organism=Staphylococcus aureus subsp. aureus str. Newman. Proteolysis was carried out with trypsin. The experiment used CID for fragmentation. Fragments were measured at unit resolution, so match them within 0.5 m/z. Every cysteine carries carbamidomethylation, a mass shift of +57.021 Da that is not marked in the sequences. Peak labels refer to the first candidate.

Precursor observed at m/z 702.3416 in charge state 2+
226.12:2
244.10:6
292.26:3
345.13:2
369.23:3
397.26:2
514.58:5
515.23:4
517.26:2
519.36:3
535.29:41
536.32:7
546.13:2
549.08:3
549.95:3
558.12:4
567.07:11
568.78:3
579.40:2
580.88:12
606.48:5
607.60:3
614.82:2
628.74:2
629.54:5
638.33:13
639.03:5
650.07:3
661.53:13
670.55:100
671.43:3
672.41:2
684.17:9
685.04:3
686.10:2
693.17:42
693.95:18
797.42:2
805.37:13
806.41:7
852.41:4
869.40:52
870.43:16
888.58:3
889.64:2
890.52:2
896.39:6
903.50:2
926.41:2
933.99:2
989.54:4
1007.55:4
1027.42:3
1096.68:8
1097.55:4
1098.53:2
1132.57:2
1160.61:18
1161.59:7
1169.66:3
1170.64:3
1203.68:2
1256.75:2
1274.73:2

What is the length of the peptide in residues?
Its length is 12 residues.

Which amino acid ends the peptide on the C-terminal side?
Lysine [K].

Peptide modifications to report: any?
Yes. Reportable: cyclisation to pyroglutamate on the N-terminus and oxidation on M6.

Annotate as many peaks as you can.
244.10 (y(2)); 535.29 (y(5)); 797.42 (y(7)); 1007.55 (y(9)); 568.78 (y(10)++); 397.26 (b(3)); 869.40 (b(7)); 926.41 (b(8)); 1160.61 (b(10)); 580.88 (b(10)++); 226.12 (y(2)-H2O); 517.26 (y(5)-H2O); 989.54 (y(9)-H2O); 1274.73 (y(11)-H2O); 852.41 (b(7)-NH3); 369.23 (a(3)); 579.40 (a(5)); 1132.57 (a(10)); 693.17 (parent-H2O++); 536.32 (y(5) iso1); 870.43 (b(7) iso1); 1161.59 (b(10) iso1)

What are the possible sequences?
(pyro)-QREPLM(ox)DGPHPK
Certainty: 99%